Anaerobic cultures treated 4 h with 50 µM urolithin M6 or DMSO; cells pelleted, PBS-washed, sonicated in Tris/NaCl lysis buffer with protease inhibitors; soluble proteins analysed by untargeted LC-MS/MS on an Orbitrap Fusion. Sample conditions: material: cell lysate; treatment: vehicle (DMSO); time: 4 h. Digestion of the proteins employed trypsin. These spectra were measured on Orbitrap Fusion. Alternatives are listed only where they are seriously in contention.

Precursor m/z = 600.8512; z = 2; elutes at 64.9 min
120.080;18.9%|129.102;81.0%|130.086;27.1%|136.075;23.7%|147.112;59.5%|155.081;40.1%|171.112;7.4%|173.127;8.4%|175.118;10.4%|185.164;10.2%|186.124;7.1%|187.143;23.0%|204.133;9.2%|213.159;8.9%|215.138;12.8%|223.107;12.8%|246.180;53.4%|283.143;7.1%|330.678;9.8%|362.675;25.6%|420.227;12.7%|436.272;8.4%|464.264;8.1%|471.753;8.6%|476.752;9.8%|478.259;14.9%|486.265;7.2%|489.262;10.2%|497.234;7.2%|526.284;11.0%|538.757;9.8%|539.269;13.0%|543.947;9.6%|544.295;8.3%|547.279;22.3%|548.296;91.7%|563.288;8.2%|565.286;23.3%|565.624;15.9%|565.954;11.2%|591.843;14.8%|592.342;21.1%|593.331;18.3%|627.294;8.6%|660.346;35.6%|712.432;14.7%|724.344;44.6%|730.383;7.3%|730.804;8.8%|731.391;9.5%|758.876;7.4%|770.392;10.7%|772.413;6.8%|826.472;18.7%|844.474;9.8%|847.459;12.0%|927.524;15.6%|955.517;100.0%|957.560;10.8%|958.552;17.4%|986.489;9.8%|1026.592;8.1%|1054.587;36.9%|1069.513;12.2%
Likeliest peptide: ITDRILNEVK, high, 99%
PTMs: none | Chemical formula: C52H93N15O17 | Mass error: +0.4 ppm | Intensity explained: 43% | Bond coverage: 7 of 9 | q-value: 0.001
Matched peaks:
| m/z | ion |
|---|---|
| 147.112 | y1 |
| 246.180 | y2 |
| 489.262 | y4 |
| 436.272 | y7(2+) |
| 215.138 | b2 |
| 486.265 | b4 |
| 712.432 | b6 |
| 826.472 | b7 |
| 955.517 | b8 |
| 478.259 | b8(2+) |
| 1054.587 | b9 |
| 129.102 | y1-H2O |
| 130.086 | y1-NH3 |
| 187.143 | a2 |
| 927.524 | a8 |
| 1026.592 | a9 |
| 591.843 | prec-H2O(2+) |
| 592.342 | prec-H2O(2+) 13C |